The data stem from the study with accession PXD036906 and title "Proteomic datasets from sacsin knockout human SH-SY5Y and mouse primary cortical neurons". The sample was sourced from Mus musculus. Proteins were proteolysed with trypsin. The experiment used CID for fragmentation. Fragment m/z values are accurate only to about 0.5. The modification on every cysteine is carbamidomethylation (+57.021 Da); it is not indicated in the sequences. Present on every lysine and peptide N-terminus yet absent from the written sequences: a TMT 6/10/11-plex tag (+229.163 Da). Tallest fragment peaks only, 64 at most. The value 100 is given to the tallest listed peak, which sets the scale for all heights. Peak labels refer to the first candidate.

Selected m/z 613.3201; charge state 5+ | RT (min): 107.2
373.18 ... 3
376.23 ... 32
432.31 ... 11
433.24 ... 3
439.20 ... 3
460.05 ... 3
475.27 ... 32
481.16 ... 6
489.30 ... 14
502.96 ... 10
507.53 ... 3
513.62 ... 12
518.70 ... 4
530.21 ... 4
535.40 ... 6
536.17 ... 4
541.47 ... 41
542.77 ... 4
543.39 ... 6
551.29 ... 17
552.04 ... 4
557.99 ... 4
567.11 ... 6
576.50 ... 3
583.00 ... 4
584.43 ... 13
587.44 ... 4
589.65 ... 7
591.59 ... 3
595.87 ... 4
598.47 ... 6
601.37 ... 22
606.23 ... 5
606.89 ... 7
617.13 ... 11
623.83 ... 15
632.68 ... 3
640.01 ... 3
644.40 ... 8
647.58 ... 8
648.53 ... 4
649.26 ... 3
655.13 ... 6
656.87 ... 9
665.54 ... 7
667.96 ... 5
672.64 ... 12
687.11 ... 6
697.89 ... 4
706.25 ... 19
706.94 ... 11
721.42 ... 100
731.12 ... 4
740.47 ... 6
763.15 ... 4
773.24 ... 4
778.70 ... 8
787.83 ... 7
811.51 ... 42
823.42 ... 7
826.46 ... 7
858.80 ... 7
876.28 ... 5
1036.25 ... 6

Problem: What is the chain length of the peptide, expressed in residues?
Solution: Its length is 21 residues.

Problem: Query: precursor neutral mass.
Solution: The calculation (m/z − 1.00728) × 5 returns 3061.564 Da.

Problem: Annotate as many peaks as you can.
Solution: 376.23 is y1 +K; 489.30 is y2 +L; 617.13 is y3 +Q; 502.96 is y6²⁺ +CVQ; 584.43 is y7²⁺ +Y; 706.25 is y9²⁺ +DE; 811.51 is y11²⁺ +PI; 656.87 is b9²⁺; 721.42 is b10²⁺ +E

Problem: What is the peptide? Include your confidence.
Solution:
  RGFEVVYMTEPIDEYCVQQLK [near certain]

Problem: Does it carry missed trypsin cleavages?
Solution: Count: 1. Location: after R1.

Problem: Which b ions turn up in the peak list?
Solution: b9 and b10.